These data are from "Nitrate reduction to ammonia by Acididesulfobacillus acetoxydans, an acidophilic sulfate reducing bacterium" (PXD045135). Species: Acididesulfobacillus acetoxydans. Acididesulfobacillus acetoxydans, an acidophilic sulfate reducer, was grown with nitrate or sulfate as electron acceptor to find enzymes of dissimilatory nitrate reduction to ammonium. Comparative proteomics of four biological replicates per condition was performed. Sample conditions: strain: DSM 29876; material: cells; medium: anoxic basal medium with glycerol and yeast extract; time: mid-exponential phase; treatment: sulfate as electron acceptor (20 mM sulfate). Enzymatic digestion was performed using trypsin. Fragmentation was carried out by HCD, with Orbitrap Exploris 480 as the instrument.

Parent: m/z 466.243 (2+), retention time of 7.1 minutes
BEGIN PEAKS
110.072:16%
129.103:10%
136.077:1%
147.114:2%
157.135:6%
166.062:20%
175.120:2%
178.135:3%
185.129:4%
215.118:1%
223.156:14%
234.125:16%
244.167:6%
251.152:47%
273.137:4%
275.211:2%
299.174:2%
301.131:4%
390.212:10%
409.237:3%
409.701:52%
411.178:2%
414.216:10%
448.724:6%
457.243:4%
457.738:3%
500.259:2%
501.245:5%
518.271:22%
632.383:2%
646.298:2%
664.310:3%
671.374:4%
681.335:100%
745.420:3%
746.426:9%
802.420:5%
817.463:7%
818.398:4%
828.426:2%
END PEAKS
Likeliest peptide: LHYQGTGR
Est. probability: 99%
Lower-ranked matches: n/a
Molecular formula: C40H62N14O12
Calculated monoisotopic mass: 930.4672 Da
Intensity explained: 72%
Bond coverage: 5 of 7
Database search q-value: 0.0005
Taxon: Acididesulfobacillus acetoxydans
Neutral mass: 930.471 Da
Annotation:
y1	175.120
y4	390.212
y5	518.271
y6	681.335
y7	818.398
y7++	409.701
b2	251.152
b3	414.216
y2-NH3	215.118
y5-H2O	500.259
y5-NH3	501.245
y6-NH3	664.310
a2	223.156
parent-H2O++	457.243
internal HY-CO	273.137
internal HY	301.131
H immonium	110.072
Y immonium	136.077